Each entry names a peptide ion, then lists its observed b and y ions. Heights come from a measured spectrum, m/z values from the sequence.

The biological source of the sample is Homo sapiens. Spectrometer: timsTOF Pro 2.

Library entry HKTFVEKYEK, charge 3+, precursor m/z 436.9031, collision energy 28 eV
266.161 ... 39 (b2)
276.155 ... 35 (y2)
367.209 ... 65 (b3)
435.745 ... 19 (b7++)
439.219 ... 69 (y3)
514.277 ... 35 (b4)
517.277 ... 8 (b8++)
522.274 ... 73 (y8++)
567.314 ... 100 (y4)
613.346 ... 37 (b5)
696.356 ... 86 (y5)
742.388 ... 47 (b6)
795.425 ... 26 (y6)
942.493 ... 19 (y7)

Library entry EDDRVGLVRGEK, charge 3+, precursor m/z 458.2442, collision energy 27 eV
333.177 ... 22 (y3)
351.219 ... 47 (y6++)
393.193 ... 9 (b7++)
489.278 ... 52 (y4)
507.314 ... 100 (y9++)
520.778 ... 34 (b9++)
564.828 ... 34 (y10++)
588.346 ... 77 (y5)
613.810 ... 70 (b11++)
622.341 ... 66 (y11++)
672.295 ... 19 (b6)
758.452 ... 41 (y7)
785.379 ... 19 (b7)

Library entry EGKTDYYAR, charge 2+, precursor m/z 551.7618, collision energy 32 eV
246.156 ... 10 (y2)
409.219 ... 36 (y3)
416.214 ... 10 (b4)
531.241 ... 5 (b5)
572.283 ... 43 (y4)
687.310 ... 77 (y5)
788.357 ... 100 (y6)
916.452 ... 21 (y7)
973.474 ... 5 (y8)

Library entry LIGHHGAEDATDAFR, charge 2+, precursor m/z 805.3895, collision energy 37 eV
393.224 ... 100 (y3)
421.256 ... 39 (b4)
508.251 ... 12 (y4)
558.315 ... 32 (b5)
609.299 ... 39 (y5)
680.336 ... 11 (y6)
795.363 ... 78 (y7)
815.416 ... 24 (b8)
924.406 ... 49 (y8)
1052.464 ... 31 (y10)
1189.523 ... 41 (y11)
1217.555 ... 27 (b12)

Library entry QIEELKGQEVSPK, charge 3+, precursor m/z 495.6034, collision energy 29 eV
331.198 ... 55 (y3)
399.721 ... 31 (b7++)
430.266 ... 38 (y4)
436.745 ... 100 (y8++)
493.287 ... 38 (y9++)
559.309 ... 35 (y5)
613.319 ... 29 (b5)
622.330 ... 99 (y11++)
678.872 ... 32 (y12++)
687.367 ... 30 (y6)
744.389 ... 41 (y7)
872.484 ... 40 (y8)
985.568 ... 21 (y9)

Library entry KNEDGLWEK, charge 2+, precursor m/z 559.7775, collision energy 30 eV
462.235 ... 21 (y3)
544.236 ... 85 (b5)
632.340 ... 100 (y5)
657.320 ... 72 (b6)
843.400 ... 41 (b7)
972.442 ... 16 (b8)
990.453 ... 90 (y8)

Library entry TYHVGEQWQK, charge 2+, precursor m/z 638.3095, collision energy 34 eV
275.171 ... 30 (y2)
402.177 ... 100 (b3)
461.251 ... 23 (y3)
501.246 ... 91 (b4)
589.309 ... 39 (y4)
687.310 ... 18 (b6)
775.373 ... 85 (y6)
815.368 ... 38 (b7)
874.442 ... 49 (y7)
1001.448 ... 10 (b8)
1011.501 ... 10 (y8)

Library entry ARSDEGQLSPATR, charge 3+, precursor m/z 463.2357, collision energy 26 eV
308.638 ... 22 (b6++)
315.178 ... 10 (b3)
347.204 ... 32 (y3)
372.667 ... 14 (b7++)
430.204 ... 19 (b4)
444.257 ... 100 (y4)
531.289 ... 41 (y5)
559.247 ... 39 (b5)
616.269 ... 22 (b6)
644.373 ... 10 (y6)
744.327 ... 33 (b7)
857.411 ... 19 (b8)

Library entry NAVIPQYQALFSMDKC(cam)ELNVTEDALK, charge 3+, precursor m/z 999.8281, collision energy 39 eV
285.156 ... 92 (b3)
331.234 ... 13 (y3)
398.240 ... 31 (b4)
1106.535 ... 100 (y19++)
1212.090 ... 31 (b21++)
1291.620 ... 26 (y11)
1300.622 ... 100 (y22++)
1357.164 ... 27 (y23++)
1406.698 ... 29 (y24++)

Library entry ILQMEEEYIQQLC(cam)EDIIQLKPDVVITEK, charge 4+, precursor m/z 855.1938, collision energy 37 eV
227.175 ... 37 (b2)
355.234 ... 57 (b3)
377.203 ... 49 (y3)
486.274 ... 33 (b4)
490.287 ... 22 (y4)
514.803 ... 25 (y9++)
571.345 ... 26 (y10++)
589.356 ... 13 (y5)
615.317 ... 56 (b5)
635.374 ... 22 (y11++)
688.424 ... 29 (y6)
691.916 ... 32 (y12++)
744.360 ... 50 (b6)
748.458 ... 31 (y13++)
805.972 ... 26 (y14++)
870.493 ... 49 (y15++)
873.402 ... 54 (b7)
900.504 ... 33 (y8)
950.508 ... 74 (y16++)
1007.050 ... 80 (y17++)
1028.599 ... 26 (y9)
1036.466 ... 39 (b8)
1071.080 ... 100 (y18++)
1135.109 ... 46 (y19++)
1141.683 ... 46 (y10)
1149.550 ... 22 (b9)
1191.651 ... 28 (y20++)
1269.741 ... 16 (y11)
1273.183 ... 7 (y21++)
1277.608 ... 13 (b10)
1382.825 ... 20 (y12)
1405.667 ... 25 (b11)

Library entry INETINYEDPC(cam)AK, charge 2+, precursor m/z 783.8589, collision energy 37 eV
458.225 ... 100 (b4)
475.233 ... 95 (y4)
590.260 ... 48 (y5)
685.352 ... 17 (b6)
719.303 ... 47 (y6)
848.415 ... 79 (b7)
996.409 ... 90 (y8)
1109.493 ... 64 (y9)

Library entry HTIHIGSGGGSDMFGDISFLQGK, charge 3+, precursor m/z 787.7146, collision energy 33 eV
330.185 ... 56 (b6++)
402.212 ... 28 (b8++)
445.277 ... 8 (y4)
489.257 ... 45 (b4)
556.293 ... 28 (y10++)
560.263 ... 46 (b12++)
592.345 ... 35 (y5)
602.341 ... 21 (b5)
625.783 ... 35 (b13++)
679.377 ... 8 (y6)
699.317 ... 100 (b14++)
727.828 ... 31 (b15++)
751.353 ... 34 (y14++)
785.341 ... 8 (b16++)
841.883 ... 8 (b17++)
964.510 ... 39 (y9)
1004.491 ... 8 (b11)
1015.475 ... 34 (b20++)
1079.505 ... 40 (b21++)
1111.578 ... 17 (y10)
1119.518 ... 7 (b12)
1242.619 ... 31 (y11)
1250.558 ... 7 (b13)
1357.646 ... 8 (y12)